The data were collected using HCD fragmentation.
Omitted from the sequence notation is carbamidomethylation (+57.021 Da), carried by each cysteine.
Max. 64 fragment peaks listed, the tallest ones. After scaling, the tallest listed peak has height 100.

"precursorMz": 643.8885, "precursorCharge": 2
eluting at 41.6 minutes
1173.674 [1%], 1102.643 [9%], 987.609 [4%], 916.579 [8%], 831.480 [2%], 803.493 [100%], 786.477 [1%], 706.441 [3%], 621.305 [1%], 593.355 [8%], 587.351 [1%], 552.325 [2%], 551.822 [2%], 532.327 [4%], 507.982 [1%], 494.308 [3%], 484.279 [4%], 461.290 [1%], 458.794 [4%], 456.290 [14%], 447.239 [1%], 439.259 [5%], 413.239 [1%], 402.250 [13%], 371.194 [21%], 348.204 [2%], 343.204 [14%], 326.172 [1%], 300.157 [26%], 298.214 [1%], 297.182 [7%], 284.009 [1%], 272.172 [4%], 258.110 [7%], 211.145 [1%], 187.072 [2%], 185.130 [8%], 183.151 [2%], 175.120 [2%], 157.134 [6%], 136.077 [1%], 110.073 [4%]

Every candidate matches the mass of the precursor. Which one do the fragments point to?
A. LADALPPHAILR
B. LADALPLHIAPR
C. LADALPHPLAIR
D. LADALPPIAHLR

Answer: B, LADALPLHIAPR. Matching the b and y ions to the spectrum gives 16 for A, 20 for B, 16 for C and 16 for D.

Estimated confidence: secure, 99%
Peak labels: 110.073: immonium H | 157.134: a2 | 175.120: y1 | 183.151: int. LP-CO | 185.130: b2 | 187.072: int. AD | 211.145: int. LP | 258.110: int. ADA | 272.172: y2 | 300.157: b3 | 348.204: int. PLH | 371.194: b4 | 402.250: y7^2 | 456.290: y4 | 458.794: y8^2 | 461.290: int. LPLH | 484.279: b5 | 494.308: y9^2 | 532.327: int. PLHIA | 551.822: y10^2 | 552.325: y10^2 M+1 | 587.351: y11^2 | 593.355: y5 | 706.441: y6 | 786.477: y7-NH3 | 803.493: y7 | 831.480: b8 | 916.579: y8 | 987.609: y9 | 1102.643: y10 | 1173.674: y11